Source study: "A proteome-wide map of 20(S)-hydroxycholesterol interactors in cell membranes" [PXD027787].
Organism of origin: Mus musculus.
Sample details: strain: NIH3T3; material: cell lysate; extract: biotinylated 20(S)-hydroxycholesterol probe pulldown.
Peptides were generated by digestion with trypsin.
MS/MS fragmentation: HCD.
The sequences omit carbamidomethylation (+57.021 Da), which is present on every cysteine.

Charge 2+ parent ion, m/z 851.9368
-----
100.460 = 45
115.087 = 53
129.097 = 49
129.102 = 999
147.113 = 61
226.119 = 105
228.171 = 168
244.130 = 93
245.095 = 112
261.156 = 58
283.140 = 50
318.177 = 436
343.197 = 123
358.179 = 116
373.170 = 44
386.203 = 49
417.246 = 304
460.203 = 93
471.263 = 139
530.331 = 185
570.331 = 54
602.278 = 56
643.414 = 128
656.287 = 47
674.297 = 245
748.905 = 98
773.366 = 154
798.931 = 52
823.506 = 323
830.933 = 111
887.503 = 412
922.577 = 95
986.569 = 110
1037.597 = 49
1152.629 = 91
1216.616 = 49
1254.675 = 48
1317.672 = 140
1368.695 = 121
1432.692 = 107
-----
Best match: (carb)-VKDTDDVPM(ox)ILVGNK - 0.85
Formula: C72H123N19O26S | Theoretical neutral mass: 1701.8607 Da | Share of listed intensity explained: 77% | From protein: Ras-related protein Rap-1b (Rap1b, Q99JI6) | Precursor neutral mass: 1701.859 Da | Order taken from the database: V1-K2, P8-M9
Explained peaks:
-----
100.460 = 45 "?"
115.087 = 53 "a1"
129.097 = 49 "?"
129.102 = 999 "y1-H2O"
147.113 = 61 "y1"
226.119 = 105 "?"
228.171 = 168 "?"
244.130 = 93 "y2-NH3"
245.095 = 112 "internal-PM(ox)"
261.156 = 58 "y2"
283.140 = 50 "?"
318.177 = 436 "y3"
343.197 = 123 "?"
358.179 = 116 "internal-PM(ox)I"
373.170 = 44 "?"
386.203 = 49 "b3"
417.246 = 304 "y4"
460.203 = 93 "internal-KDTD"
471.263 = 139 "internal-PM(ox)IL"
530.331 = 185 "y5"
570.331 = 54 "internal-PM(ox)ILV"
602.278 = 56 "b5"
643.414 = 128 "y6"
656.287 = 47 "?"
674.297 = 245 "?"
748.905 = 98 "?"
773.366 = 154 "?"
798.931 = 52 "?"
823.506 = 323 "y8-CH4SO"
830.933 = 111 "?"
887.503 = 412 "y8"
922.577 = 95 "y9-CH4SO"
986.569 = 110 "y9"
1037.597 = 49 "y10-CH4SO"
1152.629 = 91 "y11-CH4SO"
1216.616 = 49 "y11"
1254.675 = 48 "?"
1317.672 = 140 "y12"
1368.695 = 121 "y13-CH4SO"
1432.692 = 107 "y13"
-----